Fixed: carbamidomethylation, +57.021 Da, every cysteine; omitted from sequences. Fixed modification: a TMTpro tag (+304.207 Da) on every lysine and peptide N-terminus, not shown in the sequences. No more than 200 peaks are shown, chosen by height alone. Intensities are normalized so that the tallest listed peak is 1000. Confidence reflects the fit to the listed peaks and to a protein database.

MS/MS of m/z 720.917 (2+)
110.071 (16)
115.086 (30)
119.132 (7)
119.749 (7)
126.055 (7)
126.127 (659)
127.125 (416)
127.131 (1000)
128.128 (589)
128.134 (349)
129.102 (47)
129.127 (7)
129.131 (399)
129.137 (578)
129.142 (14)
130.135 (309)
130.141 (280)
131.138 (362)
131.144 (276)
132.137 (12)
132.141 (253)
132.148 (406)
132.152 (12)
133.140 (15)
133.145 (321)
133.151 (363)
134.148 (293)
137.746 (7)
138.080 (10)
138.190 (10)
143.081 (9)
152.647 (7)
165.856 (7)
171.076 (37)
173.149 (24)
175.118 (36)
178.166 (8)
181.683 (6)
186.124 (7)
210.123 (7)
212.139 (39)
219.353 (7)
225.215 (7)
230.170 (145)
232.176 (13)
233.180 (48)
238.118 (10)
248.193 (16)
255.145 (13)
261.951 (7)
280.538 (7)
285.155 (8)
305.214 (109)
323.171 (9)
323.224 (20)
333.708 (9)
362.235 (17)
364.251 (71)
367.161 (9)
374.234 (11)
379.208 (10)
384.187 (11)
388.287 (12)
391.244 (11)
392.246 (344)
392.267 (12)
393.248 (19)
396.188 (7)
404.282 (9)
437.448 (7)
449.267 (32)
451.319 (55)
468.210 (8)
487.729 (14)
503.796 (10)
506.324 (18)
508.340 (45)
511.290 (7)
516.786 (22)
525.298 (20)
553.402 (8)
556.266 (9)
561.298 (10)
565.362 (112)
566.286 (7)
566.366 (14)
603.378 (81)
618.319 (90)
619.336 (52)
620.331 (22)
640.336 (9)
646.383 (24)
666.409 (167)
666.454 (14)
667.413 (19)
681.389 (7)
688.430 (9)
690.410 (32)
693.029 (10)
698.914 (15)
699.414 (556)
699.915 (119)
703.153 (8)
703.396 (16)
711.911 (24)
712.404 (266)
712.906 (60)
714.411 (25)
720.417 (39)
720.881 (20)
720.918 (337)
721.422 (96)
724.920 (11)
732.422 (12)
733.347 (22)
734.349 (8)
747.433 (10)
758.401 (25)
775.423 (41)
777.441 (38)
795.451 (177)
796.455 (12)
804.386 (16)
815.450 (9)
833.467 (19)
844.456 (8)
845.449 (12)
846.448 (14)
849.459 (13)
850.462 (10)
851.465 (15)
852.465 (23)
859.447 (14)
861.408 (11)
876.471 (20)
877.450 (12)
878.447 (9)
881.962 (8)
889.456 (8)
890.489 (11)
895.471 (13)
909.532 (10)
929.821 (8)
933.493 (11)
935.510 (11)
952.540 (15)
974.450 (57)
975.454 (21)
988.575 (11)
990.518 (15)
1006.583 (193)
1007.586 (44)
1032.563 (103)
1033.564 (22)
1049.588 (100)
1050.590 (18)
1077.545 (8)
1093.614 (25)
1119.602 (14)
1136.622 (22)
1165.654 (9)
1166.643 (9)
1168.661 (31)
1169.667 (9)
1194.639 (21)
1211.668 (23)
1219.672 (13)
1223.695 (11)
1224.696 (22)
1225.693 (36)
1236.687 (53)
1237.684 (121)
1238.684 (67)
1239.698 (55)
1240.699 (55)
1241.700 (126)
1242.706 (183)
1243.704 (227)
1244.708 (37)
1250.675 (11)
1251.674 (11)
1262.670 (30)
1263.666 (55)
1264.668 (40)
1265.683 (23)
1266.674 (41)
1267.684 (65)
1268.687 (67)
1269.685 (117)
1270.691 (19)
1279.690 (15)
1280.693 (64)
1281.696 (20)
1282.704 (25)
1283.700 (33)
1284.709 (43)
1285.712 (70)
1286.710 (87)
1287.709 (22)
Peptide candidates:
1) SPR(cit)ETGGK (0.90)
Elemental formula: C49[13C]14H107N13[15N]4O20
Calculated monoisotopic mass: 1439.8229 Da
Intensity explained: 67%
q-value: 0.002
Species: Homo sapiens
Neutral mass: 1439.819 Da
Residues the ladder does not order: none
Fragment annotation: y1 at 451.319; y2 at 508.340; y3 at 565.362; y4 at 666.409; y4²⁺ at 333.708; y5 at 795.451; y6 at 952.540; y7 at 1049.588; y7²⁺ at 525.298; b1 at 392.246; b3 at 646.383; b4 at 775.423; b5 at 876.471; b6 at 933.493; b7 at 990.518; y5-H2O at 777.441; y6-NH3 at 935.510; y7-NH3 at 1032.563; y7-NH3²⁺ at 516.786; b4-NH3 at 758.401; b4-H2O²⁺ at 379.208; b5-NH3 at 859.447; a1 at 364.251; a4 at 747.433; p-H2O²⁺ at 711.911; p-NH3²⁺ at 712.404; p²⁺ at 720.918; internal PR(cit)E at 384.187; cleaved tag at 305.214; tag reporter at 126.127; tag reporter at 127.125; tag reporter at 127.131; tag reporter at 128.128; tag reporter at 128.134; tag reporter at 129.127; tag reporter at 129.131; tag reporter at 129.137; tag reporter at 129.142; tag reporter at 130.135; tag reporter at 130.141; tag reporter at 131.138; tag reporter at 131.144; tag reporter at 132.137; tag reporter at 132.141; tag reporter at 132.148; tag reporter at 132.152; tag reporter at 133.140; tag reporter at 133.145; tag reporter at 133.151; tag reporter at 134.148; b1 isotope at 393.248; y3 isotope at 566.366; y4 isotope at 667.413; p-NH3²⁺ isotope at 712.906; p²⁺ isotope at 721.422; y5 isotope at 796.455; y7-NH3 isotope at 1033.564; y7 isotope at 1050.590

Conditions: The sample derives from Homo sapiens. Enzymatic digestion was performed using trypsin. How were the spectra acquired? On Orbitrap Exploris 480, using HCD.